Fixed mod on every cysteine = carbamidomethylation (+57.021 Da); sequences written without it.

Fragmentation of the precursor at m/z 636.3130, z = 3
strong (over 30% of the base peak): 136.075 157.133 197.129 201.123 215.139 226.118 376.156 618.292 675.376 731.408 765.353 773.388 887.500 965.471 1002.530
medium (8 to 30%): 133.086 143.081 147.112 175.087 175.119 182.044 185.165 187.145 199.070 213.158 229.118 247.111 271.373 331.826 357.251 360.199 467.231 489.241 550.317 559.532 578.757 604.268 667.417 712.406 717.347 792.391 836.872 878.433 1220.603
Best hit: M[Oxidation]VEVEIPQSLFEEQGR (prob. 0.99)
Cleavages seen: 11 of 15
Protein match: Trigger factor-like protein TIG, Chloroplastic (TIG, Q8S9L5)
Residues: 414-429
Organism: Arabidopsis thaliana
Fragment matches:
175.12 → y1
360.20 → y3
489.24 → y4
618.29 → y5
765.35 → y6
878.43 → y7
965.47 → y8
247.11 → b2
376.16 → b3
604.27 → b5
717.35 → b6

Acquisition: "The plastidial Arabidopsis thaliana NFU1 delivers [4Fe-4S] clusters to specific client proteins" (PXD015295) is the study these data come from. Source species: Arabidopsis thaliana. Experimental condition: material: seedlings; time: 14 days; extract: anti-GFP co-immunoprecipitate. Proteolytic enzyme: trypsin. Instrument = Q Exactive. Where isotope peaks gave a fragment's charge, it was converted to its singly charged m/z.